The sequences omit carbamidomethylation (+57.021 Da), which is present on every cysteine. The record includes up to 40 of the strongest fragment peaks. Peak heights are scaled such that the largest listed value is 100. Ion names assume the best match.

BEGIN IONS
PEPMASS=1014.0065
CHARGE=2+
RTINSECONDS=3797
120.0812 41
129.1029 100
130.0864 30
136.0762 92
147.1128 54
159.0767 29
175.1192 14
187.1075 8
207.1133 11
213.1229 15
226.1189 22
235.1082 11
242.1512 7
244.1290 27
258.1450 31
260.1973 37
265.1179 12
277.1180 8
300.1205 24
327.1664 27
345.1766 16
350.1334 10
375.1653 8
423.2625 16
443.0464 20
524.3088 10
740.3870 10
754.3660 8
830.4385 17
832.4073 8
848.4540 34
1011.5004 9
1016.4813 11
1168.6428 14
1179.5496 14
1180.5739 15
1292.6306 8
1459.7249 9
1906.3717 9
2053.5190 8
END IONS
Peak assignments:
120.0812 Imm-F
129.1029 y1-H2O
130.0864 y1-NH3
136.0762 Imm-Y
147.1128 y1
159.0767 b2
187.1075 internal-VS
207.1133 internal-SF-CO
235.1082 internal-SF
244.1290 internal-DK
258.1450 b3
260.1973 y2
265.1179 internal-TY
277.1180 internal-FE
327.1664 b4-H2O
345.1766 b4
350.1334 internal-SFD
423.2625 y3
524.3088 y4
740.3870 y6
830.4385 b8-H2O
848.4540 b8
1011.5004 b9
1016.4813 y8
1179.5496 y9
1292.6306 y10
Assignment: TGVSFDKLYFESETYLK
Probability correct: 0.99
Could also be: none
Chemical formula: C95H139N19O30
Mass error: +2.4 ppm
Backbone bonds with an ion: 11 of 16
Protein: Arginine--tRNA ligase (argS, A0AAE6IVN8)
Protein positions: 262-278
Order taken from the database: T1-G2, F5-K7, F10-E11, S12-E13

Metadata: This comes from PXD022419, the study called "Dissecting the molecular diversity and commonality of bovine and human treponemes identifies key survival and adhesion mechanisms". The sample: material: cell pellet. enzyme=trypsin. These spectra were measured on Q Exactive.